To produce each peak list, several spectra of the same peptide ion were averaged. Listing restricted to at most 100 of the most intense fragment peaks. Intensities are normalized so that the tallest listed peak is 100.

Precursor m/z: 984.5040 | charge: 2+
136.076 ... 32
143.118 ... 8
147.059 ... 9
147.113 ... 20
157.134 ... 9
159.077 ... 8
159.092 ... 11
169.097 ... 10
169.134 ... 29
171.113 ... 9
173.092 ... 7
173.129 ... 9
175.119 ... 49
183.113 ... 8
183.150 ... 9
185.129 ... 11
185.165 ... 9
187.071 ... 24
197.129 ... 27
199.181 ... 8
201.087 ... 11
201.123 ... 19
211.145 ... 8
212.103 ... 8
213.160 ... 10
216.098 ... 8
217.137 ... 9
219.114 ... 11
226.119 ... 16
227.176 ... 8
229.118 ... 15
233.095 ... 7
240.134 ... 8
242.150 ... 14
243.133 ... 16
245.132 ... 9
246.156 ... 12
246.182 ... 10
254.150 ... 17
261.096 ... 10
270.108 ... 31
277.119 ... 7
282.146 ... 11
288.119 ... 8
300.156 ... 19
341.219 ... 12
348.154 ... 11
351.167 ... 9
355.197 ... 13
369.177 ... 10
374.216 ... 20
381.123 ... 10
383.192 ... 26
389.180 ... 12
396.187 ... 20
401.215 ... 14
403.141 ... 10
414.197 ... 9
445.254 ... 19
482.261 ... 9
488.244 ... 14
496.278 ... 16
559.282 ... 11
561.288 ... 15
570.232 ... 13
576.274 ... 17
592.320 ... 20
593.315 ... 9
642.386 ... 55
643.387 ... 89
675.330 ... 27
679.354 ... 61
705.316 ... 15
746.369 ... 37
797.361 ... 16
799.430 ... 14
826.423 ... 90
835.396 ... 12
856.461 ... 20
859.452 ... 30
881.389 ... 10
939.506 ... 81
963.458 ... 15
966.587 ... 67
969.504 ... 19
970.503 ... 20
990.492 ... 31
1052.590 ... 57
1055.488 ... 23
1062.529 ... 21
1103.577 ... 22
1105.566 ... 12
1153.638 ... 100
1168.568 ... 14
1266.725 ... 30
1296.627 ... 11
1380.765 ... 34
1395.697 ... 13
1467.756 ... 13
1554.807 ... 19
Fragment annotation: y1 +R = 175.119, y2 +A = 246.156, y3 +Q = 374.216, y4 +A = 445.254, y5 +F = 592.320, y6 +S = 679.354, y7 +F = 826.423, y8 +L = 939.506, y9 +L = 1052.590, y10 +T = 1153.638, y11 +L = 1266.725, y12 +N = 1380.765, y13 +C[+71.0371] = 1554.807, b2 +EG = 187.071, b3 +I = 300.156, b4 +N = 414.197, b3-H2O = 282.146, b4-H2O = 396.187, b5-H2O = 570.232, b7-H2O = 797.361, a2 = 159.077, internal NC[+71.0371]N = 403.141, y5+i = 593.315
Potential peptides:
  EGINC[+71.0371]NLTLLFSFAQAR, confident
Modified residues: propionamide on C5
Share of listed intensity explained: 36%
Bond coverage: 15 of 16
Order not shown by the fragments: E1-G2

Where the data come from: Sample: Escherichia coli. Precursors were fragmented using HCD.